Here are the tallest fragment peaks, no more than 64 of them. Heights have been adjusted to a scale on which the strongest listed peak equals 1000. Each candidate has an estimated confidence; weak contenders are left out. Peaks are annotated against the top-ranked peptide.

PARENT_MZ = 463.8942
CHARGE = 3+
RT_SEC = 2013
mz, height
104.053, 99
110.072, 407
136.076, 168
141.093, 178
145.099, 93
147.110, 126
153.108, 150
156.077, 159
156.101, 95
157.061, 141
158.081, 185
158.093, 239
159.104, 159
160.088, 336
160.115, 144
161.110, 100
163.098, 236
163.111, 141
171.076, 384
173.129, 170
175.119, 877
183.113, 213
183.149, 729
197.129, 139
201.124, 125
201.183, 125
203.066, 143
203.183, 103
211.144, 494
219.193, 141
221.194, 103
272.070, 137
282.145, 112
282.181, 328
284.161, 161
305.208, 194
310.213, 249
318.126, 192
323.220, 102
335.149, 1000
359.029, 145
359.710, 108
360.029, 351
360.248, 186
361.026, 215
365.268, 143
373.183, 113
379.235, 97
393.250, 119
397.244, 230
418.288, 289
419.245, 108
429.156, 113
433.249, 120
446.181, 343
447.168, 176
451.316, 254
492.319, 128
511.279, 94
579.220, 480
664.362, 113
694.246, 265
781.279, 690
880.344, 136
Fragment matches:
158.093 y1-17
173.129 a2
175.119 y1
183.113 b2-18
201.124 b2
282.181 b3-18
310.213 int. VPI
318.126 y2-17
335.149 y2
379.235 b4-18
397.244 b4
446.181 y3-18
447.168 y3-17
492.319 b5-18
579.220 y4
694.246 y5
781.279 y6
880.344 y7
Potential peptides:
#1 VTVPIVSDDEC[Carbamidomethyl]R | 0.99
Mods: carbamidomethylation on C11 | Molecular formula: C57H96N16O22S | Precursor mass error: +0.1 ppm | Intensity explained: 41% | Cleavages seen: 8 of 11 | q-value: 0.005

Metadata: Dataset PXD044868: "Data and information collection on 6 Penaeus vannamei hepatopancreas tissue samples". The sample analysed here came from Penaeus vannamei. Experimental condition: material: hepatopancreas; treatment: white spot syndrome virus infection; time: 12 h post infection. The proteins underwent trypsin digestion. Instrument = Q Exactive HF.